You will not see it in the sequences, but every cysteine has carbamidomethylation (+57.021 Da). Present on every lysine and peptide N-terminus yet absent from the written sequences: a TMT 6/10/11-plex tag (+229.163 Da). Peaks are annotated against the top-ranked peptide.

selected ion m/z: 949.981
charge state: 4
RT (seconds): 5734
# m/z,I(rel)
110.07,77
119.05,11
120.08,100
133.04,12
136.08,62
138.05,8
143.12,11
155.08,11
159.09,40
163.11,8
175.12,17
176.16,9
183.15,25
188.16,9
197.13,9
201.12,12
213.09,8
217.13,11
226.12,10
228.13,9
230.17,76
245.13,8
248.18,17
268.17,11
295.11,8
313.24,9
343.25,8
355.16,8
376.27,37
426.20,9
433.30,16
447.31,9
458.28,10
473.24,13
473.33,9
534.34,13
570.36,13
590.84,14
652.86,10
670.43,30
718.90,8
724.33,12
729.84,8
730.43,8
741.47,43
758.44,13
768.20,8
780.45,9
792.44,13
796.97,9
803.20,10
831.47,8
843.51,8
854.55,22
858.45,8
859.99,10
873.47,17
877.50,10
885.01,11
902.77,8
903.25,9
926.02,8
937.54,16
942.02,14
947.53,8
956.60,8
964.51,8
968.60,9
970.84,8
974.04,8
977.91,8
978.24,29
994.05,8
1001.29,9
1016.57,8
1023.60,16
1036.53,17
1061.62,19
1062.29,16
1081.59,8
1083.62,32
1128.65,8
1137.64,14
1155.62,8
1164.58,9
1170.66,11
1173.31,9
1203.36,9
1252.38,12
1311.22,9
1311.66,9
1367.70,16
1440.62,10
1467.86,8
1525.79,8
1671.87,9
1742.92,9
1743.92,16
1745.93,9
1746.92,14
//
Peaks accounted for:
immonium H: 110.07
immonium F: 120.08
immonium Y: 136.08
whole tag: 230.17
y_1: 376.27
y_2: 433.30
b_2: 458.28
DPFI internal: 473.24
y_3: 570.36
b_4: 670.43
y_10(2+): 729.84
b_5: 741.47
y_5: 758.44
b_6: 854.55
y_6: 873.47
b_7: 968.60
y_7: 1036.53
b_8: 1083.62
y_8: 1164.58
y_9: 1311.66
Sequences that fit:
1. VEIVAINDPFIDLNYMVYM[Oxidation]FQYDSTHGK (moderate)
2. VEIVAINDPFIDLNYM[Oxidation]VYMFQYDSTHGK (very weak)

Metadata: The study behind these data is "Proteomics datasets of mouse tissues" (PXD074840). Material from Mus musculus was analysed. The sample: strain: C57BL/6N; sex: male and female mixed in TMT set. The digestion used trypsin. Instrument: Orbitrap Exploris 240; fragmentation: HCD.